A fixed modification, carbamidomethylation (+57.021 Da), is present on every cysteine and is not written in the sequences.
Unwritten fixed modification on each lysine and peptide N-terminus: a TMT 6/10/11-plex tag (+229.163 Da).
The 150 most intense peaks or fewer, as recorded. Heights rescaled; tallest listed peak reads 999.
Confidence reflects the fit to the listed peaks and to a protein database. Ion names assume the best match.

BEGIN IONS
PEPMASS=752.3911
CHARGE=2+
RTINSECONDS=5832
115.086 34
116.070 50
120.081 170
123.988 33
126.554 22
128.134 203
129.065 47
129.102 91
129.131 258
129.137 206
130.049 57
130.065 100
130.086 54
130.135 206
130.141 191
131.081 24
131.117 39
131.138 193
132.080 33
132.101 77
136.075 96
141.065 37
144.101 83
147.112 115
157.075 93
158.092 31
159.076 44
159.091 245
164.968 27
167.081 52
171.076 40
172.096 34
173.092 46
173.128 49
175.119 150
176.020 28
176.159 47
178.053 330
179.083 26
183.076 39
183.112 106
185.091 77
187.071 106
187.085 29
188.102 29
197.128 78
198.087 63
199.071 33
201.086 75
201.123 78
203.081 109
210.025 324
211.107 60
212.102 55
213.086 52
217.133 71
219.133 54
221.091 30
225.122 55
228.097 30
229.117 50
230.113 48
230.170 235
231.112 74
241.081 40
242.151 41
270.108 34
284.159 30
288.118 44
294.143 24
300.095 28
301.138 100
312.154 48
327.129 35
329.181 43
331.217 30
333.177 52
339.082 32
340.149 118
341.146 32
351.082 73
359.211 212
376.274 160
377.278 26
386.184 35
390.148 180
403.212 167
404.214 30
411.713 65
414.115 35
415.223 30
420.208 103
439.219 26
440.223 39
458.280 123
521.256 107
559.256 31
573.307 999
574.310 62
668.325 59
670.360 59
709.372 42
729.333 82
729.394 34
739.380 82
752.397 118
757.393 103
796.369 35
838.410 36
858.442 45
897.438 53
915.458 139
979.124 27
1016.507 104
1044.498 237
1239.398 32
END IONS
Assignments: b3 (573.31), reporter ion (129.13), b8 (1044.50), cleaved tag (230.17), b1 (359.21), reporter ion (130.14), reporter ion (129.14), reporter ion (128.13), reporter ion (131.14), reporter ion (130.14), b7 (915.46), b2 (458.28), a8 (1016.51), b5 (757.39), b5-H2O (739.38), y2-H2O (201.12), y1 (132.10), b3 13C (574.31), b4 (670.36), y2 (219.13), int(VDP) (312.15), b6 (858.44), int(TGE) (288.12), y3-H2O (329.18), int(TGE-H2O) (270.11), a5 (729.39), a1 (331.22)
Call: EVDPSTGELQSL - near certain
Modified residues: only the fixed ones
Elemental formula: C61[13C]4H107N14[15N]O25
Calculated monoisotopic mass: 1502.7667 Da
Precursor error: +0.6 ppm
Backbone bonds with an ion: 10 of 11
Protein: Sequestosome-1 (SQSTM1, Q13501)
Position in protein: 345-356
Taxon: Homo sapiens
Precursor neutral mass: 1502.768 Da
Termini: one end was not made by the enzyme
Order not shown by the fragments: L9-Q10

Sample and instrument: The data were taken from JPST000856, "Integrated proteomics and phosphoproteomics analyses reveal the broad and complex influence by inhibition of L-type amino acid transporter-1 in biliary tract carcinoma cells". The sample derives from Homo sapiens. The enzyme used for digestion was trypsin. Note that the instrument was Q Exactive.